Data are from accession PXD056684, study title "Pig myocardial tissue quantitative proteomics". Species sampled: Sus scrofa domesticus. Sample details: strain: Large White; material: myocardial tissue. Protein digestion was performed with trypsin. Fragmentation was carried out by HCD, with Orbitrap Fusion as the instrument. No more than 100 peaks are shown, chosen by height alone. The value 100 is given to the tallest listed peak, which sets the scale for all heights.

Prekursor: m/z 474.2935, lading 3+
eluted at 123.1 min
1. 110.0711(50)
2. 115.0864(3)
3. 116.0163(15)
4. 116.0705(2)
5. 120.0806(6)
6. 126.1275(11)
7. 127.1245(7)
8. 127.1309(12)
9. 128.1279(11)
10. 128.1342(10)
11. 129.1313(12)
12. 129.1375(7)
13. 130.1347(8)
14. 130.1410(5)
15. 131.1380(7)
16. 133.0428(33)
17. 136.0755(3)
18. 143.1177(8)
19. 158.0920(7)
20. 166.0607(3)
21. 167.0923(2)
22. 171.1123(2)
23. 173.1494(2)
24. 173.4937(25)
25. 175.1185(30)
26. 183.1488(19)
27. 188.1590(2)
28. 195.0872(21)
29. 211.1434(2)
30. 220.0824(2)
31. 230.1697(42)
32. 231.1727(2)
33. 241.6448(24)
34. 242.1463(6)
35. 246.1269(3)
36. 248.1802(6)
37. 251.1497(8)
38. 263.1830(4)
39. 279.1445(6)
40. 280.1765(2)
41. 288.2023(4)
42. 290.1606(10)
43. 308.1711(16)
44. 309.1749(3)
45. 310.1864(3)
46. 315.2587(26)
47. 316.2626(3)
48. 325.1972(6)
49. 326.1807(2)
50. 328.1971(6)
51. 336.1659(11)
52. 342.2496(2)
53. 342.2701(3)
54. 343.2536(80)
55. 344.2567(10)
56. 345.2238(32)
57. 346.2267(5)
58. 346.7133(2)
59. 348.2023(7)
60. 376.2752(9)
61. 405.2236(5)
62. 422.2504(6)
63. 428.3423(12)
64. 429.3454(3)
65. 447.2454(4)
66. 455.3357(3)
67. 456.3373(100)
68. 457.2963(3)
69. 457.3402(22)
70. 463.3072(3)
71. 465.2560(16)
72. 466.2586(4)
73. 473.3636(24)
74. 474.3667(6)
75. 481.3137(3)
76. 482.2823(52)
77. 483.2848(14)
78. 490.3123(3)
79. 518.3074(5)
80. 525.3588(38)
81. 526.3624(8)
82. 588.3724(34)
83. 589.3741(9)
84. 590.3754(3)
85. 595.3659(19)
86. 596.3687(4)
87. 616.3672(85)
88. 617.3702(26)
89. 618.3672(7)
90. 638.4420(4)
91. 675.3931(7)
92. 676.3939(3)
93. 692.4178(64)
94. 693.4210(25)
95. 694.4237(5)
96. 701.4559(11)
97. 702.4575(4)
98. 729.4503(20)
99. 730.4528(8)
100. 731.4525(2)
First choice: (+229.16)-LLC(+57.02)IPIHGIR - 99%
Chemical formula: C62[13C]4H114N17[15N]O14S | Theoretical neutral mass: 1419.8587 Da | Precursor error: -0.0 ppm | Protein match: Inositol monophosphatase 1 (IMPA1, O77591) | Position in protein: 182-191 | Species: Sus scrofa
Identified fragments: 456.3373: b2; 616.3672: b3; 343.2536: b1; 692.4178: y6; 482.2823: y4; 110.0711: H immonium; 230.1697: tag ion; 588.3724: a3; 133.0428: C(cam) immonium; 345.2238: y3; 175.1185: y1; 315.2587: a1; 617.3702: b3 iso1; 693.4210: y6 iso1; 241.6448: y4^2+; 457.3402: b2 iso1; 195.0872: int. HG; 729.4503: b4; 595.3659: y5; 183.1488: int. IP-CO; 465.2560: y4-NH3; 308.1711: int. IHG; 483.2848: y4 iso1; 127.1309: tag reporter; 428.3423: a2; 129.1313: tag reporter; 128.1279: tag reporter; 126.1275: tag reporter; 701.4559: a4; 344.2567: b1 iso1; 128.1342: tag reporter; 589.3741: a3 iso1; 730.4528: b4 iso1; 143.1177: int. GI-CO; 251.1497: int. IH; 130.1347: tag reporter; 129.1375: tag reporter; 675.3931: y6-NH3; 131.1380: tag reporter; 158.0920: y1-NH3; 127.1245: tag reporter; 348.2023: int. PIH; 242.1463: y4^2+ iso1; 328.1971: y3-NH3; 694.4237: y6 iso2; 130.1410: tag reporter; 518.3074: int. PIHGI; 346.2267: y3 iso1; 405.2236: int. PIHG; 702.4575: a4 iso1; 596.3687: y5 iso1; 288.2023: y2; 466.2586: y4-NH3 iso1; 676.3939: y6-NH3 iso1; 316.2626: a1 iso1; 590.3754: a3 iso2; 309.1749: int. IHG iso1; 429.3454: a2 iso1; 346.7133: y6^2+; 167.0923: int. HG-CO; 211.1434: int. IP; 231.1727: tag ion iso1; 731.4525: b4 iso2; 171.1123: int. GI